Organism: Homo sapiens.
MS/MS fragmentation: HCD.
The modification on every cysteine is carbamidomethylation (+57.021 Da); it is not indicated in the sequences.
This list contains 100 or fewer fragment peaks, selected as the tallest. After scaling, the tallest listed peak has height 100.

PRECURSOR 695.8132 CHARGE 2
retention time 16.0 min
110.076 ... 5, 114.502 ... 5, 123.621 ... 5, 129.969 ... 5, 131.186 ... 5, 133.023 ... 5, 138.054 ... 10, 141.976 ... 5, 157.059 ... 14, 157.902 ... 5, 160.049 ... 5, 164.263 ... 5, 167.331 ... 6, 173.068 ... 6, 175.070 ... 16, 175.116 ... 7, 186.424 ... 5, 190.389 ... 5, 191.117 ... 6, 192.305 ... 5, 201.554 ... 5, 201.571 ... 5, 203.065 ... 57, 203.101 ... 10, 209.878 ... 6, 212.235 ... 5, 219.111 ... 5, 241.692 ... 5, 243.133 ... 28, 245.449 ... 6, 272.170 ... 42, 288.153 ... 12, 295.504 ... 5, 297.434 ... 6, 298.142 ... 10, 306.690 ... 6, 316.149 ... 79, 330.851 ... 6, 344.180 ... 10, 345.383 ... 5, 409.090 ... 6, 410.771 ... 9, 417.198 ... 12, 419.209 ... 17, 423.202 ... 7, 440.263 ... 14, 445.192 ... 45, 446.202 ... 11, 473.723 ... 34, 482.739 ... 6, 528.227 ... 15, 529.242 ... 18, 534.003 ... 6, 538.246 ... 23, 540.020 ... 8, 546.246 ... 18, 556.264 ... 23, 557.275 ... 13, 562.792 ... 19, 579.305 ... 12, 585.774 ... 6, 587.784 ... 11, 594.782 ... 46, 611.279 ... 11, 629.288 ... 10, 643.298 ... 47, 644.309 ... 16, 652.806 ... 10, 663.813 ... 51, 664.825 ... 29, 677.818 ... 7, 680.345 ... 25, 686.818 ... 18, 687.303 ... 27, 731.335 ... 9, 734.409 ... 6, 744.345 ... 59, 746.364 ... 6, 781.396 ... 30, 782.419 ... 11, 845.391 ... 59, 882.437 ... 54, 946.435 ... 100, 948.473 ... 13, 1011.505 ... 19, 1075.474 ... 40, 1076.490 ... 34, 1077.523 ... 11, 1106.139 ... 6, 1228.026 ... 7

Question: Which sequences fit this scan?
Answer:
1. SDLETTTSHM[Oxidation]PR 99%

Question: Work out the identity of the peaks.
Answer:
m/z 175.070: a2
m/z 175.116: y1
m/z 203.065: b2
m/z 203.101: TT internal
m/z 243.133: LE internal
m/z 272.170: y2
m/z 288.153: a3
m/z 298.142: b3-H2O
m/z 316.149: b3
m/z 344.180: LET internal
m/z 417.198: a4
m/z 419.209: y3
m/z 423.202: y7 2+
m/z 445.192: b4
m/z 473.723: y8 2+
m/z 528.227: b5-H2O
m/z 529.242: y9-H2O 2+
m/z 538.246: y9 2+
m/z 546.246: b5
m/z 556.264: y4
m/z 585.774: y10-H2O 2+
m/z 594.782: y10 2+
m/z 643.298: y5
m/z 663.813: precursor-CH4SO 2+
m/z 680.345: y6-CH4SO
m/z 686.818: precursor-H2O 2+
m/z 687.303: precursor-NH3 2+
m/z 744.345: y6
m/z 781.396: y7-CH4SO
m/z 845.391: y7
m/z 882.437: y8-CH4SO
m/z 946.435: y8
m/z 1075.474: y9